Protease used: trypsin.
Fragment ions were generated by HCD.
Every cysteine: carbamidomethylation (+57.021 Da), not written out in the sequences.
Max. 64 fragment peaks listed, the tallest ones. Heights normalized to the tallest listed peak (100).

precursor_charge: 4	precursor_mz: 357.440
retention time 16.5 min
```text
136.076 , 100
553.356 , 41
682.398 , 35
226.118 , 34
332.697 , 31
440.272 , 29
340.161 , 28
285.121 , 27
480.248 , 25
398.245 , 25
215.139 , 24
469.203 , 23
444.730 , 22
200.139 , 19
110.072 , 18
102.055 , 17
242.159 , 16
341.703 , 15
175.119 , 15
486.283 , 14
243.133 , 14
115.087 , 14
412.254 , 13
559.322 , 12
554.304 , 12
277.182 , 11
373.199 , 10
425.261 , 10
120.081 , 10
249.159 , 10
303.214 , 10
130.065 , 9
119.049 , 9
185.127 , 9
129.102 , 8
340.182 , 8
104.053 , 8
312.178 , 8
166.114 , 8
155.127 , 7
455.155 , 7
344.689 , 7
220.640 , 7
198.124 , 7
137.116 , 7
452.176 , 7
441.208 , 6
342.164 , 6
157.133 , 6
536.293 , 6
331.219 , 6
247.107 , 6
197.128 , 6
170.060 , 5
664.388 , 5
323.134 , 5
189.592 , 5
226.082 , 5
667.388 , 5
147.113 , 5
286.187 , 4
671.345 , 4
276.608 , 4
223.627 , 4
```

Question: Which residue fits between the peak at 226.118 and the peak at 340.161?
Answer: The observed gap, 114.043, agrees with the residue mass of asparagine (N), 114.043.

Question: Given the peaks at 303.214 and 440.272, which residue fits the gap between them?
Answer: The spacing comes out at 137.058. That corresponds to histidine (H), residue mass 137.059.

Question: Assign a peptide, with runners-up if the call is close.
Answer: PQNEYIELHRK
Confidence in the match: confident

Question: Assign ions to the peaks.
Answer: 102.055: imm. E, 110.072: imm. H, 129.102: y1-H2O, 136.076: imm. Y, 147.113: y1, 198.124: a2, 215.139: internal-IE-CO, 220.640: y3^2, 226.118: b2, 243.133: internal-IE, 277.182: y4^2, 286.187: y2-NH3, 303.214: y2, 323.134: b3-NH3, 332.697: y5-H2O^2, 340.161: b3, 341.703: y5^2, 398.245: y6^2, 440.272: y3, 441.208: a4, 452.176: b4-NH3, 469.203: b4, 536.293: internal-ELHR, 553.356: y4, 664.388: y5-H2O, 682.398: y5

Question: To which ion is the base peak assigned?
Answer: The identity of the m/z 136.076 peak is imm. Y: the immonium ion of tyrosine.